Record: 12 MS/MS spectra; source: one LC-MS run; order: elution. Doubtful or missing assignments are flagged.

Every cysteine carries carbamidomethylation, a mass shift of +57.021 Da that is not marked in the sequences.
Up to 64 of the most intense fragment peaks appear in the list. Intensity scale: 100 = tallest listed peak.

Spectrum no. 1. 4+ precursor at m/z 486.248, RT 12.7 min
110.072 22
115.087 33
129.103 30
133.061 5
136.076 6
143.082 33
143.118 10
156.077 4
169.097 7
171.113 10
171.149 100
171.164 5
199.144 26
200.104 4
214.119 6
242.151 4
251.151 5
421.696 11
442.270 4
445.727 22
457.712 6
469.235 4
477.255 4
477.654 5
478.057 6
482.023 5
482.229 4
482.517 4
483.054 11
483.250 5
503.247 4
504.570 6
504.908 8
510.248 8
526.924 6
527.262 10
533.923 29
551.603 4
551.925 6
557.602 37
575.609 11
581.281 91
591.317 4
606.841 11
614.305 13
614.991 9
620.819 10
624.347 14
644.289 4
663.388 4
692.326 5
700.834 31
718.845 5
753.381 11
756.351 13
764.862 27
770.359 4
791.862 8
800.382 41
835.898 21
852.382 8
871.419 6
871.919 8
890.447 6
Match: VVAAAQCGRHHEKRASY at M+2
Est. probability: 99%
Not ruled out: none
Modifications: only the fixed ones
Molecular formula: C81H130N30O24S
Protein match: Deaminated glutathione amidase (NIT1, Q86X76)
Location: 253-269
Observed mass: 1940.963 Da (M+2 peak)
Ion assignments: 110.072 imm H; 115.087 internal AA-28; 136.076 imm Y; 143.082 internal AA; 143.118 internal VA-28; 171.113 internal VA; 171.149 a_2; 199.144 b_2; 200.104 internal AQ; 214.119 internal AAA; 242.151 internal VAA; 445.727 y_7^2+; 510.248 y_12^3+; 533.923 y_13^3+; 557.602 y_14^3+; 581.281 y_15^3+; 614.305 y_16^3+; 620.819 y_10^2+; 624.347 y_5; 692.326 y_11-17^2+; 700.834 y_11^2+; 756.351 y_12-17^2+; 764.862 y_12^2+; 791.862 y_13-17^2+; 800.382 y_13^2+; 835.898 y_14^2+; 871.419 y_15^2+; 871.919 y_15^2+ iso1; 890.447 y_7

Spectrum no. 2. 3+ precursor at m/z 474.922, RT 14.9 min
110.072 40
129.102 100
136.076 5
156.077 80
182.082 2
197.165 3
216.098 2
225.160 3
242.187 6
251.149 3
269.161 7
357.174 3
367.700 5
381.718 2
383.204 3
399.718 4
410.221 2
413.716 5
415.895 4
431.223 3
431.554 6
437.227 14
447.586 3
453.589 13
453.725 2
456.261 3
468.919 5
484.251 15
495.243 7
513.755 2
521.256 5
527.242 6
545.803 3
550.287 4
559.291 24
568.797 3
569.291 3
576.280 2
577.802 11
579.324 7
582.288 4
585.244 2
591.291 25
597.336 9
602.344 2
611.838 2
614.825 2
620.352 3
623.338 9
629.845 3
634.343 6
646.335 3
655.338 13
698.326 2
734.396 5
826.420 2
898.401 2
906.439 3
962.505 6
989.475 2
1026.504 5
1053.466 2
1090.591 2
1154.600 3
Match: IKKM[Oxidation]GDHLTNLH
Est. probability: 99%
Not ruled out: none
Modifications: oxidation on M4
Molecular formula: C61H103N19O18S
Protein match: Ferritin light chain (FTL, P02792)
Location: 142-153
Observed mass: 1421.744 Da
Peptide ends: one end was not made by the enzyme
Ion assignments: 110.072 imm H; 156.077 y_1; 216.098 internal TN; 225.160 b_2-17; 242.187 b_2; 251.149 y_2-18; 269.161 y_2; 367.700 y_6^2+; 383.204 y_3; 413.716 b_7^2+; 437.227 y_11^3+; 453.589 precursor-64^3+; 453.725 y_8^2+; 468.919 precursor-18^3+; 484.251 y_4; 495.243 y_9-64^2+; 527.242 y_9^2+; 559.291 y_10-64^2+; 568.797 b_10-18^2+; 569.291 b_10-17^2+; 577.802 b_10^2+; 579.324 y_5-18; 582.288 y_10-18^2+; 591.291 y_10^2+; 597.336 y_5; 623.338 y_11-64^2+; 634.343 b_11^2+; 646.335 y_11-18^2+; 655.338 y_11^2+; 734.396 y_6; 826.420 b_7; 906.439 y_8; 989.475 y_9-64; 1154.600 b_10

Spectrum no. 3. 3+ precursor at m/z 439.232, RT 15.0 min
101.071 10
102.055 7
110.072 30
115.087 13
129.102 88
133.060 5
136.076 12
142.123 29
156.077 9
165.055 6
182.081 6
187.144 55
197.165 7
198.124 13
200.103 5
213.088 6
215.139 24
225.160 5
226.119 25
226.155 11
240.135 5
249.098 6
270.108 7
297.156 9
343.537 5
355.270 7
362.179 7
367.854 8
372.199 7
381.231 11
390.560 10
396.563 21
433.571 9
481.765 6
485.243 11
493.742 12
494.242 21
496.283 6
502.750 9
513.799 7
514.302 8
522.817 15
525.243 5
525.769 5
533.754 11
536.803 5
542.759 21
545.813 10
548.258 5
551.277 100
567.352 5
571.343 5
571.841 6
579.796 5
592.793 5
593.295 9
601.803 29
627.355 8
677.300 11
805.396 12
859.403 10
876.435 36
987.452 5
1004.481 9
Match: ITPQAKERVCN
Est. probability: 99%
Not ruled out: none
Modifications: only the fixed ones
Molecular formula: C54H94N18O18S
Protein match: Methylmalonate-semialdehyde/malonate-semialdehyde dehydrogenase [acylating], mitochondrial (ALDH6A1, Q02252)
Location: 359-369
Observed mass: 1314.674 Da
Peptide ends: one end was not made by the enzyme
Ion assignments: 101.071 imm Q; 102.055 imm E; 133.060 y_1; 187.144 a_2; 198.124 internal PQ-28; 200.103 internal QA; 215.139 b_2; 226.119 internal PQ; 297.156 internal PQA; 367.854 y_9^3+; 493.742 y_8-18^2+; 494.242 y_8-17^2+; 502.750 y_8^2+; 542.759 y_9-17^2+; 548.258 y_4; 551.277 y_9^2+; 592.793 y_10-18^2+; 593.295 y_10-17^2+; 601.803 y_10^2+; 677.300 y_5; 805.396 y_6; 859.403 y_7-17; 876.435 y_7; 1004.481 y_8

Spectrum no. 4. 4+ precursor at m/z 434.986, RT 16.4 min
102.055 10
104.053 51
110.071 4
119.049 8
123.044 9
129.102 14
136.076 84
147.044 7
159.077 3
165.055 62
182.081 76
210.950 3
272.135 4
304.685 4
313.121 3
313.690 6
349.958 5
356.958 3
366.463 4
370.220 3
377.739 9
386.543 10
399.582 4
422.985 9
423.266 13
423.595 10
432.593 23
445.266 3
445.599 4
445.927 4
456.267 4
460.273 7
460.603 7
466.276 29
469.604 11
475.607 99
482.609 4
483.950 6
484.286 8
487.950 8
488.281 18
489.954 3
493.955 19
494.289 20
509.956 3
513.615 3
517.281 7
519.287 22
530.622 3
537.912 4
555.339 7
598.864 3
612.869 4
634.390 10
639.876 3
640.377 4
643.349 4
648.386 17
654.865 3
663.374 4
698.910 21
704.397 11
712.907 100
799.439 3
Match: VNRGKAGVKRSAAEMY
Est. probability: 90%
Not ruled out: none
Modifications: none
Molecular formula: C73H125N25O22S
Protein match: Heterogeneous nuclear ribonucleoproteins C1/C2 (HNRNPC, P07910)
Location: 90-105
Observed mass: 1735.915 Da
Peptide ends: one end was not made by the enzyme
Ion assignments: 102.055 imm E; 104.053 imm M; 136.076 imm Y; 159.077 internal SA; 182.081 y_1; 304.685 b_6-18^2+; 313.121 y_2; 313.690 b_6^2+; 370.220 b_3; 432.593 b_13^3+; 456.267 internal NRGK; 475.607 b_14^3+; 519.287 b_15^3+; 555.339 b_5; 612.869 b_12^2+; 639.876 b_13-17^2+; 640.377 b_13-17^2+ iso1; 648.386 b_13^2+; 704.397 b_14-17^2+; 712.907 b_14^2+

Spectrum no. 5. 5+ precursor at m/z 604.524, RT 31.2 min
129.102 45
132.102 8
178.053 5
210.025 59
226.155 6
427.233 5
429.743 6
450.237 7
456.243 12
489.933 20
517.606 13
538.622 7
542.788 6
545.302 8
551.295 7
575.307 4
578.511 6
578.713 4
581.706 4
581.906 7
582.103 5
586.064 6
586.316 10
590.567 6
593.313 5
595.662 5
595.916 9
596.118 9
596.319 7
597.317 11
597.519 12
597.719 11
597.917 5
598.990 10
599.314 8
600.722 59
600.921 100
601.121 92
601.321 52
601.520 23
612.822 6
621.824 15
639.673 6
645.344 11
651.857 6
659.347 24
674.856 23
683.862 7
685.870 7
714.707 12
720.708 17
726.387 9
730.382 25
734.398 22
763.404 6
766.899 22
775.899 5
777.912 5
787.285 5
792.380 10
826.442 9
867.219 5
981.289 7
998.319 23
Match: ERERRLPSSPASPSPKGTPEKANERAGL at M+1
Est. probability: 90%
Not ruled out: none
Modifications: none
Molecular formula: C126H213N43O43
Protein match: Band 4.1-like protein 1 (EPB41L1, Q9H4G0)
Location: 533-560
Observed mass: 3017.584 Da (M+1 peak)
Ion assignments: 132.102 y_1; 226.155 internal PK; 427.233 b_11^3+; 429.743 y_8^2+; 456.243 b_12^3+; 489.933 y_14^3+; 517.606 b_14^3+; 542.788 y_10^2+; 545.302 y_5; 551.295 y_16^3+; 578.511 y_27^5+; 578.713 y_27^5+ iso1; 593.313 y_11^2+; 596.319 b_10-17^2+; 600.722 precursor-18^5+; 600.921 precursor-17^5+; 601.121 precursor-17^5+ iso1; 601.321 precursor-17^5+ iso2; 601.520 precursor-17^5+ iso3; 612.822 y_12-18^2+; 621.824 y_12^2+; 645.344 b_18^3+; 659.347 y_6; 674.856 b_12-18^2+; 683.862 b_12^2+; 685.870 y_13^2+; 720.708 b_20^3+; 730.382 y_7; 734.398 y_14^2+; 763.404 b_21^3+; 766.899 b_14-18^2+; 775.899 b_14^2+; 777.912 y_15^2+; 826.442 y_16^2+

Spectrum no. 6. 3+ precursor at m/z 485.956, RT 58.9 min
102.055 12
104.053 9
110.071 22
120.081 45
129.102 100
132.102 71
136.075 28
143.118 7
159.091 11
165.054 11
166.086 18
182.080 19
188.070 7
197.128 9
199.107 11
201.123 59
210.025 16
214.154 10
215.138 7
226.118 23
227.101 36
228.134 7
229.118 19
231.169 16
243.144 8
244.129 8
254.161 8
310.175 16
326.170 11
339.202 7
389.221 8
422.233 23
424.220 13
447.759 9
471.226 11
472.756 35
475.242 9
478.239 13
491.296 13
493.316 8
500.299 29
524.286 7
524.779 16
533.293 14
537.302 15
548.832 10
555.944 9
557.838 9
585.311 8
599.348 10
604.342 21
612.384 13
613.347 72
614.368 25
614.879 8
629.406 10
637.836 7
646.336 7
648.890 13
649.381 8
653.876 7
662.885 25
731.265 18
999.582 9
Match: KDRKTVLGTPEVL
Est. probability: 90%
Not ruled out: none
Modifications: none
Molecular formula: C64H114N18O20
Protein match: Trifunctional enzyme subunit alpha, mitochondrial (HADHA, P40939)
Location: 163-175
Observed mass: 1454.846 Da
Peptide ends: one end was not made by the enzyme
Ion assignments: 102.055 imm E; 132.102 y_1; 226.118 b_2-18; 227.101 b_2-17; 231.169 y_2; 244.129 b_2; 326.170 internal PEV; 491.296 b_9-18^2+; 500.299 b_9^2+; 548.832 b_10^2+; 604.342 b_11-18^2+; 613.347 b_11^2+; 653.876 b_12-18^2+; 662.885 b_12^2+

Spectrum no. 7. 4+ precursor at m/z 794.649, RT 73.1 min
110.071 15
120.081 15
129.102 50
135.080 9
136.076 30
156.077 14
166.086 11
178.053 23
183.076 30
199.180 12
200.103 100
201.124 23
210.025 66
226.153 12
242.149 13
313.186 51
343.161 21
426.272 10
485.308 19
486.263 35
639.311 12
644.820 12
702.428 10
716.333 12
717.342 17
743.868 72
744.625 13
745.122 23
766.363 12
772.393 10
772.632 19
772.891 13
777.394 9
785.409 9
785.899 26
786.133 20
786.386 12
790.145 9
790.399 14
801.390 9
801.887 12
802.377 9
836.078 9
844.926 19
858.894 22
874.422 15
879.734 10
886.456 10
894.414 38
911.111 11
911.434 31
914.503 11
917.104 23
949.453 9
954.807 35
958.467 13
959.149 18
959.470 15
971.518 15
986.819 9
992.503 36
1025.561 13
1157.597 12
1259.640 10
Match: AQLIQDKLDAYKADDPTMGEGPDKARSQL at M+1
Est. probability: 99%
Not ruled out: none
Modifications: none
Molecular formula: C135H220N38O48S
Protein match: Syntaxin-binding protein 1 (STXBP1, P61764)
Location: 202-230
Observed mass: 3174.567 Da (M+1 peak)
Ion assignments: 136.076 imm Y; 183.076 b_2-17; 200.103 b_2; 242.149 y_2-18; 313.186 b_3; 426.272 b_4; 486.263 y_9^2+; 639.311 y_18^3+; 644.820 y_12^2+; 702.428 y_6; 717.342 y_20^3+; 743.868 y_14^2+; 744.625 y_27^4+; 790.145 precursor-17^4+; 790.399 precursor-17^4+ iso1; 801.390 y_15^2+; 801.887 y_15^2+ iso1; 836.078 y_23^3+; 844.926 b_15^2+; 858.894 y_16^2+; 874.422 y_24^3+; 894.414 y_17^2+; 914.503 y_8; 917.104 y_25^3+; 949.453 y_18-18^2+; 954.807 y_26^3+; 958.467 y_18^2+; 971.518 y_9; 992.503 y_27^3+; 1025.561 b_9; 1157.597 y_11

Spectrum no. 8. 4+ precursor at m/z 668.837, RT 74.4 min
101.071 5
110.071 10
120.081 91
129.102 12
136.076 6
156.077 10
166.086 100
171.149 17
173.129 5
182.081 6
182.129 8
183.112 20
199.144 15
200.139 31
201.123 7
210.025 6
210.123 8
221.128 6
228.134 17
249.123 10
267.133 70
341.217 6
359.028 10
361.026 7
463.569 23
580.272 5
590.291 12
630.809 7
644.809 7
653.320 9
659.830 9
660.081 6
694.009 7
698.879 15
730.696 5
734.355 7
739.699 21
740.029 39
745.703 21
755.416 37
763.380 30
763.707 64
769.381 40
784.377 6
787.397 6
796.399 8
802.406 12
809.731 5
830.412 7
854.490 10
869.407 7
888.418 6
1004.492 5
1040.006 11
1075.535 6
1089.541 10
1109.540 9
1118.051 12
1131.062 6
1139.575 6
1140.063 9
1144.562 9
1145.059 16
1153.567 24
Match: QVLIDARDCPHISQRSQTEAVTF at M+1
Est. probability: 90%
Not ruled out: none
Modifications: only the fixed ones
Molecular formula: C113H183N35O38S
Protein match: Polymerase delta-interacting protein 2 (POLDIP2, Q9Y2S7)
Location: 135-157
Observed mass: 2671.319 Da (M+1 peak)
Ion assignments: 101.071 a_1; 110.071 imm H; 120.081 imm F; 166.086 y_1; 173.129 internal IS-28; 183.112 internal IS-18; 200.139 a_2; 201.123 internal IS; 210.123 b_2-18; 228.134 b_2; 249.123 y_2-18; 267.133 y_2; 341.217 b_3; 644.809 b_11-17^2+; 653.320 b_11^2+; 745.703 b_19^3+; 769.381 b_20^3+; 802.406 b_21^3+; 1118.051 b_19^2+; 1144.562 b_20-18^2+; 1145.059 b_20-17^2+; 1153.567 b_20^2+

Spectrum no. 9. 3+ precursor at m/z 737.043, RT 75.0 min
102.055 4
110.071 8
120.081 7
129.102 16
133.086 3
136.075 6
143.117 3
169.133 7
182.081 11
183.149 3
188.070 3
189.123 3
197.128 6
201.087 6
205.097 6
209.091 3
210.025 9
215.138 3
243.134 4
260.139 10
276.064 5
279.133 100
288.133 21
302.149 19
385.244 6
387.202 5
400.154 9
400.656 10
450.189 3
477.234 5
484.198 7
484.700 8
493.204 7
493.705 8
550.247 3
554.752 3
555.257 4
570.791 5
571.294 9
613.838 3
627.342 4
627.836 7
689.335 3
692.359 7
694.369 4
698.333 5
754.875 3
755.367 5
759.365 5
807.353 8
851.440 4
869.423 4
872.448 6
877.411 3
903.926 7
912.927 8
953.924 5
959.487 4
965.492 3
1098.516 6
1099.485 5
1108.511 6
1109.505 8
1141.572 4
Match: TWVEKDISGKTQIQSVEPY at M+1
Est. probability: 90%
Not ruled out: none
Modifications: none
Molecular formula: C99H154N24O33
Protein match: Signal transducer and activator of transcription 3 (STAT3, P40763)
Location: 622-640
Observed mass: 2208.107 Da (M+1 peak)
Ion assignments: 102.055 imm E; 136.075 imm Y; 182.081 y_1; 260.139 a_2; 279.133 y_2; 288.133 b_2; 387.202 b_3; 759.365 b_6; 851.440 b_15^2+; 872.448 b_7; 959.487 b_8; 965.492 b_17^2+

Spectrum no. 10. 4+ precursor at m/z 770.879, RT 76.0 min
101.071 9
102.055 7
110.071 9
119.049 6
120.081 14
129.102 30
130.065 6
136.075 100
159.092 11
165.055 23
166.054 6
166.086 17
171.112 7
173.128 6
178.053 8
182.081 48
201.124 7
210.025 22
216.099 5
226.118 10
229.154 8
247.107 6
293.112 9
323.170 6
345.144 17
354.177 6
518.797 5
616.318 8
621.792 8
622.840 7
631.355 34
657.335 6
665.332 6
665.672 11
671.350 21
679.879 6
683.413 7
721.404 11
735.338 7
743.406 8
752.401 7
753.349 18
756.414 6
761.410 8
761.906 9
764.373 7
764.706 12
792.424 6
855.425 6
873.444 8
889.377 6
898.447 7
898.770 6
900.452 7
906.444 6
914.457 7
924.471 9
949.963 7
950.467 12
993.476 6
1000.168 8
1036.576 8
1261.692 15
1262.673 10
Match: KKIGQQPQQPGAPPQQDYTKAWEEYY at M+2
Est. probability: 80%
Not ruled out: something unlisted (20%)
Observed mass: 3079.487 Da (M+2 peak)
Ion assignments: 101.071 imm Q; 102.055 imm E; 129.102 b_2^2+; 136.075 imm Y; 159.092 imm W; 182.081 y_1; 226.118 internal PGA; 323.170 internal PPQ; 345.144 y_2; 354.177 internal QQP; 518.797 b_9^2+; 622.840 b_12-17^2+; 631.355 b_12^2+; 679.879 b_13^2+; 683.413 b_6; 792.424 b_15^2+; 1036.576 b_9; 1261.692 b_12

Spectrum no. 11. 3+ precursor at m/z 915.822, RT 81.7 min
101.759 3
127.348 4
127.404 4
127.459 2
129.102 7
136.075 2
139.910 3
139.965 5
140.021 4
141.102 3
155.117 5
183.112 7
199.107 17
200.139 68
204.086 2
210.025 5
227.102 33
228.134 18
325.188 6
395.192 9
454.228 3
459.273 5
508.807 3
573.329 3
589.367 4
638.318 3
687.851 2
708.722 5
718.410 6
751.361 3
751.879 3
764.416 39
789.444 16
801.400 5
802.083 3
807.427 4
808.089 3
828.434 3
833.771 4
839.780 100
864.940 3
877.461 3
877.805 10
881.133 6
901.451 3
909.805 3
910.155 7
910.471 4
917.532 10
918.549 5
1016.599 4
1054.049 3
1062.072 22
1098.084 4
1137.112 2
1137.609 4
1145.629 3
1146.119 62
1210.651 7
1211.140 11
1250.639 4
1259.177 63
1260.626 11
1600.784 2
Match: NLPEPAPPRPSLSQDEVKAETIRSL at M+1
Est. probability: 90%
Not ruled out: none
Modifications: none
Molecular formula: C119H198N34O40
Protein match: Synapsin-1 (SYN1, P17600)
Location: 671-695
Observed mass: 2744.444 Da (M+1 peak)
Ion assignments: 199.107 internal PE-28; 200.139 a_2; 227.102 internal PE; 228.134 b_2; 325.188 b_3; 395.192 internal PEPA; 454.228 b_4; 459.273 y_8^2+; 508.807 y_9^2+; 573.329 y_10^2+; 589.367 y_5; 718.410 y_6; 789.444 y_7; 807.427 y_22^3+; 839.780 y_23^3+; 864.940 b_16^2+; 909.805 precursor-17^3+; 917.532 y_8; 1016.599 y_9; 1062.072 y_19^2+; 1137.112 y_21-18^2+; 1137.609 y_21-17^2+; 1146.119 y_21^2+; 1210.651 y_22^2+; 1250.639 y_23-17^2+; 1259.177 y_23^2+

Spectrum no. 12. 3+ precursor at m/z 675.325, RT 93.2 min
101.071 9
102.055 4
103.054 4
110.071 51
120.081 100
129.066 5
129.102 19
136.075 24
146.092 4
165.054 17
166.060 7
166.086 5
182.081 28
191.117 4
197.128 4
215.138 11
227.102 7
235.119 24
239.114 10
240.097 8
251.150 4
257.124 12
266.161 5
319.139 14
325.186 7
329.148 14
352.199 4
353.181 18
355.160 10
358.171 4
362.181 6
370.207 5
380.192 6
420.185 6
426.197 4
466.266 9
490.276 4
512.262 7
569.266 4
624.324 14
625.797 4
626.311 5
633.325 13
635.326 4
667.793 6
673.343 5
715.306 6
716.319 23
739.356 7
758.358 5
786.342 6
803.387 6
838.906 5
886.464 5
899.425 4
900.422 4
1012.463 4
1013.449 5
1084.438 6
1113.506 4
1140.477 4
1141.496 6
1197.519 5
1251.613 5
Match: QQILAGEYDHLPEQAFY at M+2
Est. probability: 90%
Not ruled out: none
Modifications: none
Molecular formula: C93H132N22O29
Protein match: ATP synthase F(1) complex subunit beta, mitochondrial (ATP5F1B, P06576)
Location: 492-508
Observed mass: 2022.953 Da (M+2 peak)
Ion assignments: 101.071 a_1; 102.055 imm E; 110.071 imm H; 120.081 imm F; 129.066 internal AG; 136.075 imm Y; 182.081 y_1; 227.102 internal PE; 239.114 b_2-18; 240.097 b_2-17; 251.150 internal HL; 257.124 b_2; 329.148 y_2; 352.199 b_3-18; 353.181 b_3-17; 355.160 internal PEQ; 370.207 b_3; 426.197 internal PEQA; 466.266 b_4-17; 569.266 b_10-18^2+; 626.311 b_11-17^2+; 739.356 b_13-17^2+; 803.387 b_14-17^2+; 838.906 b_15-17^2+; 1251.613 b_11-17

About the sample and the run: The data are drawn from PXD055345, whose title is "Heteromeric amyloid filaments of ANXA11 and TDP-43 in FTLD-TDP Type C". Sample origin: Homo sapiens. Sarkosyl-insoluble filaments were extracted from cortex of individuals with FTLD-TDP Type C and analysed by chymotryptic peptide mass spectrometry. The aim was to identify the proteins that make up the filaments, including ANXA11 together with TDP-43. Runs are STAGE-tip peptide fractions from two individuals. The sample: material: prefrontal cortex, sarkosyl-insoluble filament extract; clinical group: FTLD-TDP type C; extract: sarkosyl-insoluble, chymotrypsin digest; fraction: 4. Peptides were generated by digestion with chymotrypsin. Instrument used: Q Exactive Plus. Fragmentation used: HCD.